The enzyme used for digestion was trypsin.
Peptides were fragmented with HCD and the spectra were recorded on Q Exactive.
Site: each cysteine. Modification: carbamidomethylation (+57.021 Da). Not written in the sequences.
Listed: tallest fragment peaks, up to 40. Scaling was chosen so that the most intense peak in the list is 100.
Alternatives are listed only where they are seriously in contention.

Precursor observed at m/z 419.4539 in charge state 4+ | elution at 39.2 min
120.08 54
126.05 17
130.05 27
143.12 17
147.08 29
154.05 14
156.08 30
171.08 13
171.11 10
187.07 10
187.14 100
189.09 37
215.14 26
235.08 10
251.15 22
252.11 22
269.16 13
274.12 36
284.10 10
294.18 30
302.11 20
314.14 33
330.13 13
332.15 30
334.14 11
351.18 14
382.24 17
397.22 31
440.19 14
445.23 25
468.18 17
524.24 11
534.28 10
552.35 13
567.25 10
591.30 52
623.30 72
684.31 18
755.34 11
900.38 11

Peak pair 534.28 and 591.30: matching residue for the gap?
The spacing of 57.02 matches glycine (G), whose residue mass is 57.02.

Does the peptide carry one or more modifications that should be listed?
No modification to report.

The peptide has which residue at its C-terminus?
Glutamine, symbol Q.

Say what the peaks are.
120.08: Imm-F; 130.05: y1-17; 147.08: y1; 189.09: a2; 332.15: internal-GHH; 351.18: internal-NHV; 397.22: y3; 440.19: a4; 445.23: internal-IGHH; 468.18: b4; 534.28: y4; 567.25: b5; 591.30: y5; 900.38: b8

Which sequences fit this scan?
SENHVFADAIGHHIQ
Estimated confidence: almost certain

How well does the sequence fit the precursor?
The mass error is -2.7 ppm, as the calculated m/z is 419.4550.

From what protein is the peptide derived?
AT4G23670 protein (At4g23670, Q9SUR0, Arabidopsis thaliana), residues 26 to 40.

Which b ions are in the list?
b4, b5 and b8.

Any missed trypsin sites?
Missed sites: 0.